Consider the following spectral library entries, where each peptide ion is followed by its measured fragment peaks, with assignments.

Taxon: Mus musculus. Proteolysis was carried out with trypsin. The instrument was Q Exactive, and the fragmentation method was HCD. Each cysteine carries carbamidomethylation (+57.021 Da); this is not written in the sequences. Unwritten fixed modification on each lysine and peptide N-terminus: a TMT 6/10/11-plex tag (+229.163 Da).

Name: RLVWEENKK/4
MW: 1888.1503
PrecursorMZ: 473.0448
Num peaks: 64
102.055 20 imm E
110.071 27
156.123 6
159.091 86 imm W
170.060 10
173.150 7
175.119 13
187.086 7
188.160 8
193.639 25 b1++
206.660 6
230.170 100 tag ion
236.184 13
248.180 17
250.181 10 b2++
285.718 14
299.715 8 b3++
344.249 9
367.270 7 y2++
369.244 21
376.275 52 y1
378.757 19
416.262 7
424.291 31 y3++
443.278 13
454.333 12
457.276 20 b5++
479.807 6 y4-H2O++
482.328 40 b2-NH3
488.813 46 y4++
507.800 6
511.305 17
521.798 11 b6++
530.310 6
544.329 14 y5-H2O++
553.334 48 y5++
553.398 8
554.002 21
572.009 13
573.011 19
577.681 27
578.015 59
578.817 7 b7++
581.397 43 b3-NH3
597.689 6
598.423 6 b3
646.373 27 y6++
660.017 6
661.658 7
767.472 8 b4-NH3
779.445 6
786.957 8
787.454 9
787.955 12
789.965 12
913.542 6 b5
950.546 6
1030.959 6
1031.762 6
1033.377 7
1034.184 6
1833.813 6
1837.611 7
1839.507 6
Estimated confidence: 0.99

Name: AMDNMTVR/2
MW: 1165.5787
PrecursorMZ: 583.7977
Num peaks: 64
101.071 4
102.055 5
104.053 27 imm M
110.072 16
112.087 10 imm R-NH3
115.087 8
116.071 11
120.081 10
133.043 4
136.076 6
142.097 8
157.108 4 y1-H2O
158.092 19 y1-NH3
173.128 11 internal TV-CO
173.149 5
175.119 100 y1
176.160 4
186.153 6
188.159 7
201.123 7 internal TV
230.170 60 tag ion
246.090 5 internal NM
248.181 7
257.161 11 y2-NH3
273.212 13 a1
274.187 9 y2
301.207 20 b1
358.208 6 y3-NH3
361.118 5 internal MDN
375.235 8 y3
376.275 9
404.252 4 a2
429.688 5
432.248 11 b2
438.201 4
459.316 4
475.289 4
506.276 5 y4
547.274 51 b3
551.795 6
561.783 7
574.791 7 precursor-H2O++
576.292 4
603.291 7 y5-NH3
620.318 57 y5
633.323 5 a4
660.311 4
661.317 59 b4
704.346 5
735.346 6 y6
764.362 11 a5
792.357 27 b5
849.375 8
865.410 6 a6
866.385 11 y7
875.394 17 b6-H2O
893.404 20 b6
937.421 13
991.434 9
994.443 8
1008.458 22
1009.457 34
1011.469 26
1012.465 30
Estimated confidence: 0.99